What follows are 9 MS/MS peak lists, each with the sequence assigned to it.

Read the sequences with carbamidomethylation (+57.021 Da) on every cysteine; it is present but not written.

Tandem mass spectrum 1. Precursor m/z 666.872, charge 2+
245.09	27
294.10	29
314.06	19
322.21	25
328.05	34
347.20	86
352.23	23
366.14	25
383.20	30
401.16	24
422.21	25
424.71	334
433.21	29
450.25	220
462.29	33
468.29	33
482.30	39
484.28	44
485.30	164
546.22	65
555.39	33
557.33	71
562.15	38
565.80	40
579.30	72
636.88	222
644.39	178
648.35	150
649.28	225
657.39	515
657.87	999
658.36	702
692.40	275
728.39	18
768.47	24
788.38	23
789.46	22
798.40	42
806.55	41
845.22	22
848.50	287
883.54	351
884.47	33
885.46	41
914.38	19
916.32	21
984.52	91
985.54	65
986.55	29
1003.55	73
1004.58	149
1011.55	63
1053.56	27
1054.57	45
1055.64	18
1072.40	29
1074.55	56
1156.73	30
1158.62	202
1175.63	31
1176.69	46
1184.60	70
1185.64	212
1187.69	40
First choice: KLQDRIEQFR
Confidence: near certain
Also possible: none
Molecular formula: C58H97N19O17 | Monoisotopic mass: 1331.7310 Da | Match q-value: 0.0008 | Taxon: Acidithiobacillus caldus | Observed mass: 1331.729 Da
Fragment assignments:
| m/z | ion |
|---|---|
| 657.87 | precursor-H2O++ |
| 883.54 | b7 |
| 424.71 | y6++ |
| 848.50 | y6 |
| 692.40 | y5 |
| 450.25 | y3 |
| 1158.62 | b9 |
| 485.30 | b4 |
| 579.30 | y4 |
| 1011.55 | b8 |
| 1074.55 | y8-NH3 |
| 1187.69 | y9-NH3 |
| 482.30 | y7++ |
| 884.47 | b7 13C |
| 468.29 | b4-NH3 |
| 433.21 | y3-NH3 |
| 322.21 | y2 |
| 352.23 | b3-H2O |

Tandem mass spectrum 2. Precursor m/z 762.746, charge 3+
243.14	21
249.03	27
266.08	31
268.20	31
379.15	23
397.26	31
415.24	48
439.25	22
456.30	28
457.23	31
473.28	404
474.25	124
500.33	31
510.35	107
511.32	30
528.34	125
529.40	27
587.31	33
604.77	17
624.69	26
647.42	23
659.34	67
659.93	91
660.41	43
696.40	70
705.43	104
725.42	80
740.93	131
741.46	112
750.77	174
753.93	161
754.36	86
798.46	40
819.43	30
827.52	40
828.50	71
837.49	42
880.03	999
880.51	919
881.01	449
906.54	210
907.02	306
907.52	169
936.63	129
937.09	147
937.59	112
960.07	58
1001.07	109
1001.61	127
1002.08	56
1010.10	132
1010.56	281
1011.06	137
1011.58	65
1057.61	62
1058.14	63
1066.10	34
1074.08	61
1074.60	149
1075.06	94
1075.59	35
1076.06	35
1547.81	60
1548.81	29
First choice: ATLELPLVRPLNNPSANSHDK
Confidence: very likely
Also possible: none
Molecular formula: C99H164N30O32 | Monoisotopic mass: 2285.2128 Da | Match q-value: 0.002 | Observed mass: 2285.216 Da
Fragment assignments:
| m/z | ion |
|---|---|
| 880.03 | y16++ |
| 936.63 | y17++ |
| 528.34 | b5 |
| 741.46 | y7-NH3 |
| 1001.07 | y18++ |
| 510.35 | b5-H2O |
| 705.43 | y19+++ |
| 725.42 | y13++ |
| 659.34 | b12++ |
| 1057.61 | y19++ |
| 415.24 | b4 |
| 837.49 | b8 |
| 268.20 | b3-H2O |
| 500.33 | a5 |
| 397.26 | b4-H2O |
| 511.32 | b5-H2O 13C |
| 819.43 | b8-H2O |
| 529.40 | b5 13C |
| 647.42 | y12++ |

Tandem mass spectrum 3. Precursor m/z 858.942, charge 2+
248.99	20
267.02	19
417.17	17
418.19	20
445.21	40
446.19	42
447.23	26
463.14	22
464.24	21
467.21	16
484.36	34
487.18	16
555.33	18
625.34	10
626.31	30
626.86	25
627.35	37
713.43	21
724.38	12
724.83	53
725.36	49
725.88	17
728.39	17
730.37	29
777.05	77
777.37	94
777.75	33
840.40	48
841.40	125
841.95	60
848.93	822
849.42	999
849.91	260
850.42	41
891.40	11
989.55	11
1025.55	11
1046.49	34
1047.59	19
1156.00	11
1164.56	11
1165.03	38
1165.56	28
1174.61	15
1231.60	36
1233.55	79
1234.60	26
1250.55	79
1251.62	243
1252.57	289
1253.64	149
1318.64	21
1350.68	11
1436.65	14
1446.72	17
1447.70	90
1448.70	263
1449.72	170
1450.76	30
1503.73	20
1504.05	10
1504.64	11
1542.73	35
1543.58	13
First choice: GRGQSGGAGEFSAAPVIR
Confidence: very likely
Also possible: none
Molecular formula: C72H117N25O24 | Monoisotopic mass: 1715.8703 Da | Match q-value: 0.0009 | Taxon: Acidithiobacillus caldus | Observed mass: 1715.869 Da
Fragment assignments:
| m/z | ion |
|---|---|
| 1233.55 | b14 |
| 840.40 | b10-NH3 |
| 1231.60 | y13 |
| 1542.73 | b17 |
| 1046.49 | y10 |
| 484.36 | y4 |
| 626.31 | y6 |
| 1234.60 | b14 13C |
| 1318.64 | y14 |
| 713.43 | y7 |
| 1047.59 | y10 13C |
| 555.33 | y5 |
| 1543.58 | b17 13C |

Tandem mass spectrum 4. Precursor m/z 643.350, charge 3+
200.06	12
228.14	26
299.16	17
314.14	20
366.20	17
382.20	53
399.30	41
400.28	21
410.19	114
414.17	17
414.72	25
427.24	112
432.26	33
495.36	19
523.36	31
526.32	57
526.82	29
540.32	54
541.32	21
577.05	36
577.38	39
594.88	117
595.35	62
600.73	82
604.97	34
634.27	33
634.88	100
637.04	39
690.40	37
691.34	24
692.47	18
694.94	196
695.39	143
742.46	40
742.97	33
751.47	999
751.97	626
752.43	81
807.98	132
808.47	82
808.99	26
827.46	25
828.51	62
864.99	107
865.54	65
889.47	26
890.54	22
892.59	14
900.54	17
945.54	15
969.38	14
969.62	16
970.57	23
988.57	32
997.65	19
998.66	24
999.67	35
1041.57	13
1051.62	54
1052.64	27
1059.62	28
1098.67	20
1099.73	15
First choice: AGANIITVHPEATIHLDR
Confidence: very likely
Also possible: none
Molecular formula: C84H138N26O26 | Monoisotopic mass: 1927.0276 Da | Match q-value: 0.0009 | Taxon: Acidithiobacillus caldus | Observed mass: 1927.028 Da
Fragment assignments:
| m/z | ion |
|---|---|
| 751.47 | y13++ |
| 694.94 | y12++ or b14++ |
| 807.98 | y14++ |
| 594.88 | y10++ |
| 410.19 | b5-NH3 |
| 427.24 | b5 |
| 864.99 | y15++ |
| 600.73 | y16+++ |
| 526.32 | y9++ |
| 1051.62 | y9 |
| 1052.64 | y9 13C |

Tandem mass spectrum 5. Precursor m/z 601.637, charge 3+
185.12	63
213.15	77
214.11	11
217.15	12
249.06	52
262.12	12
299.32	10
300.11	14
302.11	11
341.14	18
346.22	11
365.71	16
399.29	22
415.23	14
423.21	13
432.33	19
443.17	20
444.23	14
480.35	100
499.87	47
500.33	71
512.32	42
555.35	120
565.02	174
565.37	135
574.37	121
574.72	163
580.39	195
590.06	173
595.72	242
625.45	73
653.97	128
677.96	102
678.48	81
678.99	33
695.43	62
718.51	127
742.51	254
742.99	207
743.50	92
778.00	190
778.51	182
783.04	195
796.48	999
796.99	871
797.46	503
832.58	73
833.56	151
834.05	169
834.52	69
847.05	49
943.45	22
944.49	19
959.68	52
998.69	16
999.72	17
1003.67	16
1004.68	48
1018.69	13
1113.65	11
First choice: M[Oxidation]TAELENPYILLHDK
Confidence: very likely
Also possible: none
Molecular formula: C80H127N19O26S | Monoisotopic mass: 1801.8920 Da | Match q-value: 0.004 | Taxon: Acidithiobacillus caldus | Observed mass: 1801.889 Da
Fragment assignments:
| m/z | ion |
|---|---|
| 742.51 | y12++ |
| 595.72 | precursor-H2O+++ |
| 778.00 | y13++ |
| 590.06 | b10++ |
| 677.96 | y11++ |
| 625.45 | y5 |
| 249.06 | b2 |
| 499.87 | y8++ |
| 512.32 | y4 |
| 399.29 | y3 |

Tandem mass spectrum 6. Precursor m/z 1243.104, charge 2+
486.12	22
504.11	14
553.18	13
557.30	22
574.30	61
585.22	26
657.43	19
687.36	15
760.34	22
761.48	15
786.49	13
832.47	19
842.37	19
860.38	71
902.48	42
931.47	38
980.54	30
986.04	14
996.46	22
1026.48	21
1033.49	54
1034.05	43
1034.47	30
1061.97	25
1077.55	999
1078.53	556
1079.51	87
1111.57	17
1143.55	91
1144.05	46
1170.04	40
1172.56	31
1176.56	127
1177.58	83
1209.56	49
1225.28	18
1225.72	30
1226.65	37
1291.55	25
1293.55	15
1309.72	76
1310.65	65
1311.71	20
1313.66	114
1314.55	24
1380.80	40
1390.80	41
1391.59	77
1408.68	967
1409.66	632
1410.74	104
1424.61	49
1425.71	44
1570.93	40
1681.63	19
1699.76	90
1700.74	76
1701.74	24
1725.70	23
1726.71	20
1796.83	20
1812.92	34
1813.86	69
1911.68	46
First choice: AQYGPGVIEEQHVPGYADEAGVAK
Confidence: near certain
Also possible: none
Molecular formula: C110H165N29O37 | Monoisotopic mass: 2484.1921 Da | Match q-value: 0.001 | Observed mass: 2484.193 Da
Fragment assignments:
| m/z | ion |
|---|---|
| 1077.55 | y11 |
| 1408.68 | b13 |
| 1409.66 | b13 13C |
| 1078.53 | y11 13C |
| 1176.56 | y12 |
| 1313.66 | y13 |
| 1143.55 | y22++ |
| 1699.76 | y16 |
| 1177.58 | y12 13C |
| 1391.59 | b13-NH3 |
| 1700.74 | y16 13C |
| 1309.72 | b12 |
| 1310.65 | b12 13C |
| 1033.49 | y20++ |
| 1424.61 | y14-NH3 |
| 1425.71 | y14-NH3 13C |
| 1390.80 | b13-H2O |
| 1170.04 | b23++ |
| 1812.92 | y17 |
| 1172.56 | b11 |
| 980.54 | y10 |
| 1061.97 | y21++ |
| 1291.55 | b12-H2O |
| 1314.55 | y13 13C |
| 1725.70 | b16 |
| 760.34 | y8 |
| 1026.48 | b10-H2O |
| 1726.71 | b16 13C |
| 1796.83 | b17 |
| 786.49 | b8 |

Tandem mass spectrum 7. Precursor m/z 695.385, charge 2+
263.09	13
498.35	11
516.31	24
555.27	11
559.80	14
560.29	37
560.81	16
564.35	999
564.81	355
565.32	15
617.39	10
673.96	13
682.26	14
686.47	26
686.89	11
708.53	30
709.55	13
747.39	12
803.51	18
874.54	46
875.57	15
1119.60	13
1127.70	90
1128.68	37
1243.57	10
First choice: VYPGVAETLEALK
Confidence: very likely
Also possible: none
Molecular formula: C64H104N14O20 | Monoisotopic mass: 1388.7551 Da | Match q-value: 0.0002 | Taxon: Acidithiobacillus caldus | Observed mass: 1388.755 Da
Fragment assignments:
| m/z | ion |
|---|---|
| 564.35 | y11++ |
| 1127.70 | y11 |
| 874.54 | y8 |
| 1128.68 | y11 13C |
| 686.47 | precursor-H2O++ |
| 516.31 | b5 |
| 875.57 | y8 13C |

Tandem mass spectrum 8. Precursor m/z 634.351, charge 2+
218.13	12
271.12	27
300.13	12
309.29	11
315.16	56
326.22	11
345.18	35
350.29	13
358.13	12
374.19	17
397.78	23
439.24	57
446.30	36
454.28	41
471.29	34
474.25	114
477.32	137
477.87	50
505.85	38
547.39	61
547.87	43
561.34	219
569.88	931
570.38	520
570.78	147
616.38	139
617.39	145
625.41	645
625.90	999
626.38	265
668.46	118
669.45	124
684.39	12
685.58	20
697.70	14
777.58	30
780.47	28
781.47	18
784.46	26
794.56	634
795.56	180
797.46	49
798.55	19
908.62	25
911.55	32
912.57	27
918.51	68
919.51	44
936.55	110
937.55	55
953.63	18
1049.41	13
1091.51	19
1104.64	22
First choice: EGMRPLLRPAQ
Confidence: near certain
Also possible: none
Molecular formula: C54H94N18O15S | Monoisotopic mass: 1266.6867 Da | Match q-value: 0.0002 | Taxon: Acidithiobacillus caldus | Observed mass: 1266.687 Da
Fragment assignments:
| m/z | ion |
|---|---|
| 569.88 | y10++ |
| 625.41 | precursor-H2O++ |
| 794.56 | y7 |
| 795.56 | y7 13C |
| 477.32 | b8++ |
| 474.25 | b4 |
| 936.55 | b8-NH3 |
| 315.16 | y3 |
| 937.55 | b8-NH3 13C |
| 797.46 | b7 |
| 454.28 | y4-NH3 |
| 446.30 | a4 |
| 471.29 | y4 |
| 777.58 | y7-NH3 |
| 780.47 | b7-NH3 |
| 397.78 | y7++ |
| 1104.64 | b10-NH3 |
| 798.55 | b7 13C |
| 953.63 | b8 |
| 781.47 | b7-NH3 13C |
| 684.39 | b6 |
| 300.13 | b3-H2O |
| 218.13 | y2 |

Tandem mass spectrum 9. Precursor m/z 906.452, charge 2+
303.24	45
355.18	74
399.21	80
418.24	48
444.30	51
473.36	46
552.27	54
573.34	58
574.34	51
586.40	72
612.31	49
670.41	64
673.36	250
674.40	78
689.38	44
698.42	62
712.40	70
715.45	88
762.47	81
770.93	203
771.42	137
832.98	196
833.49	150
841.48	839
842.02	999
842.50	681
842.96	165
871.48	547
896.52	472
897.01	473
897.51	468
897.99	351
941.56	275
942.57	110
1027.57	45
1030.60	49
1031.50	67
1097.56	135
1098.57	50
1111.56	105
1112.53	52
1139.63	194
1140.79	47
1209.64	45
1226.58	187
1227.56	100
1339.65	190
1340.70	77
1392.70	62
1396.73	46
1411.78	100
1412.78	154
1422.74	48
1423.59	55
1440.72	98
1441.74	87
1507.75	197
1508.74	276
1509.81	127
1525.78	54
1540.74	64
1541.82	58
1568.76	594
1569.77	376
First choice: VGDRMNPTPEELTQPK
Confidence: near certain
Also possible: none
Molecular formula: C76H126N22O27S | Monoisotopic mass: 1810.8883 Da | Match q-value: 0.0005 | Taxon: Acidithiobacillus caldus | Observed mass: 1810.889 Da
Fragment assignments:
| m/z | ion |
|---|---|
| 1568.76 | b14 |
| 871.48 | b8 |
| 897.01 | precursor-H2O++ |
| 1569.77 | b14 13C |
| 941.56 | y8 |
| 673.36 | b6 |
| 770.93 | y13++ |
| 1139.63 | y10 |
| 1339.65 | b12 |
| 1226.58 | b11 |
| 1412.78 | a13 |
| 833.49 | b15++ |
| 1097.56 | b10 |
| 942.57 | y8 13C |
| 1227.56 | b11 13C |
| 1440.72 | b13 |
| 715.45 | y6 |
| 1441.74 | b13 13C |
| 674.40 | b6 13C |
| 1340.70 | b12 13C |
| 355.18 | y3-NH3 |
| 586.40 | y5 |
| 670.41 | b12++ |
| 698.42 | y6-NH3 |
| 1098.57 | b10 13C |
| 1422.74 | b13-H2O |
| 1140.79 | y10 13C |
| 473.36 | y4 |
| 1209.64 | b11-NH3 |

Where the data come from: The sample was obtained from Acidithiobacillus caldus. Digestion protease: trypsin. Measured on LTQ Orbitrap Elite. Fragment tolerance: 0.5 m/z.